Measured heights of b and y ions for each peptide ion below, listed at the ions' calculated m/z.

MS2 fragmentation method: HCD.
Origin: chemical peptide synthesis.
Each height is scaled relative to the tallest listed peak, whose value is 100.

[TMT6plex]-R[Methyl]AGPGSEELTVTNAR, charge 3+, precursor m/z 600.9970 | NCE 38
- (175.119) 40 = y1
- (200.647) 3 = b1^2+
- (246.156) 7 = y2
- (264.676) 6 = b3^2+
- (280.661) 2 = y5^2+
- (313.203) 4 = b4^2+
- (341.714) 4 = b5^2+
- (360.199) 13 = y3
- (385.230) 12 = b6^2+
- (449.751) 37 = b7^2+
- (461.247) 55 = y4
- (514.272) 93 = b8^2+
- (560.315) 48 = y5
- (570.814) 42 = b9^2+
- (621.338) 34 = b10^2+
- (661.363) 100 = y6
- (670.872) 6 = b11^2+
- (774.447) 36 = y7
- (778.418) 5 = b13^2+
- (898.494) 7 = b7
- (903.489) 22 = y8
- (1027.537) 17 = b8
- (1032.532) 6 = y9
- (1140.621) 4 = b9

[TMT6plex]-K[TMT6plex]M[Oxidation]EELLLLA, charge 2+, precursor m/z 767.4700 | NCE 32
- (203.139) 6 = y2
- (496.778) 13 = b4^2+
- (553.320) 39 = b5^2+
- (587.428) 1 = b1
- (609.862) 100 = b6^2+
- (666.404) 82 = b7^2+
- (722.946) 17 = b8^2+
- (992.549) 1 = b4
- (1105.633) 2 = b5
- (1218.717) 3 = b6
- (1331.801) 1 = b7

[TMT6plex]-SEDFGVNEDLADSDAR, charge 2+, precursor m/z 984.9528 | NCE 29
- (175.119) 10 = y1
- (317.202) 10 = b1
- (446.245) 20 = b2
- (448.215) 80 = y4
- (561.272) 100 = b3
- (708.340) 10 = b4
- (747.363) 70 = y7
- (862.390) 10 = y8
- (864.430) 20 = b6
- (1105.476) 20 = y10
- (1107.516) 10 = b8
- (1222.542) 60 = b9
- (1261.566) 10 = y12
- (1408.634) 50 = y13
- (1521.691) 50 = b12
- (1523.661) 10 = y14
- (1723.750) 60 = b14

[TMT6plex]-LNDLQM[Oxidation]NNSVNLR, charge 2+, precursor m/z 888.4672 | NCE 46
- (175.119) 36 = y1
- (288.203) 8 = y2
- (343.254) 21 = b1
- (402.246) 5 = y3
- (457.297) 15 = b2
- (501.314) 8 = y4
- (572.324) 100 = b3
- (588.346) 5 = y5
- (685.408) 22 = b4
- (813.467) 16 = b5
- (816.432) 6 = y7

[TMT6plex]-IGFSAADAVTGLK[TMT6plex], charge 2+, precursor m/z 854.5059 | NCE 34
- (343.254) 59 = b1
- (376.276) 82 = y1
- (400.276) 32 = b2
- (489.360) 17 = y2
- (546.381) 41 = y3
- (547.344) 37 = b3
- (634.376) 35 = b4
- (647.429) 66 = y4
- (705.413) 34 = b5
- (746.497) 20 = y5
- (776.450) 29 = b6
- (817.534) 88 = y6
- (891.477) 100 = b7
- (932.561) 23 = y7
- (962.514) 37 = b8
- (1003.599) 23 = y8
- (1061.583) 33 = b9
- (1074.636) 23 = y9
- (1161.668) 27 = y10
- (1162.631) 25 = b10
- (1219.652) 16 = b11
- (1308.736) 10 = y11
- (1332.736) 20 = b12
- (1365.758) 42 = y12

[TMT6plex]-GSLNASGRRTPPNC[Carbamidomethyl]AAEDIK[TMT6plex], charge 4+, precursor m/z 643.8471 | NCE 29
- (376.276) 53 = y1
- (410.569) 5 = b10^3+
- (486.775) 5 = b8^2+
- (489.360) 63 = y2
- (513.285) 11 = b13^3+
- (564.825) 11 = b9^2+
- (566.628) 16 = b14^3+
- (590.307) 37 = b15^3+
- (601.351) 16 = b4
- (604.387) 42 = y3
- (613.986) 32 = b16^3+
- (615.349) 16 = b10^2+
- (657.001) 26 = b17^3+
- (672.345) 58 = y10^2+
- (695.343) 100 = b18^3+
- (733.038) 11 = b19^3+
- (733.429) 42 = y4
- (733.722) 11 = y18^3+
- (769.423) 5 = b13^2+
- (804.466) 37 = y5
- (875.504) 16 = y6
- (1042.511) 11 = b18^2+

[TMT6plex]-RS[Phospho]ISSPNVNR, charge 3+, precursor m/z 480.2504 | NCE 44
- (175.119) 98 = y1
- (193.639) 100 = b1^2+
- (277.138) 58 = b2^2+
- (289.162) 22 = y2
- (300.167) 27 = y5^2+
- (377.197) 3 = b4^2+
- (386.271) 16 = b1
- (388.230) 28 = y3
- (502.273) 61 = y4
- (599.326) 94 = y5
- (686.358) 26 = y6
- (773.390) 26 = y7
- (886.474) 11 = y8

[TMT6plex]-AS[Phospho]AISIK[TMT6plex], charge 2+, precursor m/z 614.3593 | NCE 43
- (301.207) 49 = b1
- (376.276) 100 = y1
- (468.206) 4 = b2
- (489.360) 19 = y2
- (539.243) 1 = b3
- (576.392) 38 = y3
- (652.327) 1 = b4
- (689.476) 9 = y4
- (760.513) 8 = y5

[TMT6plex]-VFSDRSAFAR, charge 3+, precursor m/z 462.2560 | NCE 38
- (175.119) 100 = y1
- (246.156) 16 = y2
- (329.239) 43 = b1
- (354.201) 59 = y6^2+
- (393.224) 39 = y3
- (417.737) 19 = b5^2+
- (464.262) 42 = y4
- (476.307) 37 = b2
- (496.772) 28 = b7^2+
- (528.765) 11 = y9^2+
- (551.294) 53 = y5
- (563.339) 15 = b3
- (570.306) 24 = b8^2+
- (605.825) 17 = b9^2+
- (678.366) 39 = b4

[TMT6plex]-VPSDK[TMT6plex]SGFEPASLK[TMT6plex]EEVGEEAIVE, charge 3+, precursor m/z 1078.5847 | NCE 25
- (247.129) 36 = y2
- (329.239) 100 = b1
- (360.213) 14 = y3
- (628.350) 57 = b4
- (638.869) 14 = b8^2+
- (703.390) 100 = b9^2+
- (787.435) 14 = b11^2+
- (887.493) 14 = b13^2+
- (914.991) 7 = y15^2+
- (1066.122) 21 = b14^2+
- (1130.643) 7 = b15^2+
- (1195.165) 14 = b16^2+
- (1244.699) 21 = b17^2+
- (1303.702) 14 = y20^2+
- (1337.731) 7 = b19^2+
- (1437.771) 7 = b21^2+
- (1453.258) 29 = y23^2+
- (1494.313) 7 = b22^2+

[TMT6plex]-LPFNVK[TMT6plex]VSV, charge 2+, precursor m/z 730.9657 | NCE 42
- (205.118) 2 = y2
- (343.254) 100 = b1
- (440.307) 7 = b2
- (579.376) 10 = b6^2+
- (587.375) 5 = b3
- (628.910) 4 = b7^2+
- (661.445) 26 = y4
- (672.426) 2 = b8^2+
- (701.418) 19 = b4
- (760.513) 10 = y5
- (800.487) 9 = b5
- (874.556) 12 = y6
- (1021.624) 7 = y7
- (1118.677) 26 = y8

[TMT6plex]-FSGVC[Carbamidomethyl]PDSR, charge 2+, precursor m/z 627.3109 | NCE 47
- (175.119) 27 = y1
- (262.151) 100 = y2
- (377.178) 1 = y3
- (377.239) 13 = b1
- (439.195) 2 = y8^2+
- (464.271) 11 = b2
- (474.231) 4 = y4
- (521.292) 31 = b3
- (620.361) 14 = b4
- (634.261) 1 = y5
- (780.391) 3 = b5
- (790.351) 2 = y7
- (877.383) 3 = y8
- (1079.503) 1 = b8

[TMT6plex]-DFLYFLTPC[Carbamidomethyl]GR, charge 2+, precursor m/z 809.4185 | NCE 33
- (175.119) 25 = y1
- (232.140) 12 = y2
- (345.197) 100 = b1
- (392.171) 3 = y3
- (489.224) 56 = y4
- (492.266) 65 = b2
- (590.271) 29 = y5
- (605.350) 80 = b3
- (703.356) 27 = y6
- (768.413) 64 = b4
- (850.424) 44 = y7
- (915.481) 42 = b5
- (1013.487) 43 = y8
- (1028.565) 30 = b6
- (1126.571) 18 = y9
- (1129.613) 31 = b7
- (1273.640) 28 = y10

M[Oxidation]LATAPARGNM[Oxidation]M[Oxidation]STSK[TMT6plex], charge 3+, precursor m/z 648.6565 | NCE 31
- (261.127) 57 = b2
- (332.164) 40 = b3
- (376.276) 3 = y1
- (433.212) 6 = b4
- (463.308) 9 = y2
- (504.249) 3 = b5
- (564.355) 9 = y3
- (651.387) 9 = y4
- (672.339) 2 = b7
- (720.860) 100 = y11^2+
- (756.379) 40 = y12^2+
- (798.423) 5 = y5
- (806.903) 93 = y13^2+
- (842.421) 94 = y14^2+
- (898.963) 10 = y15^2+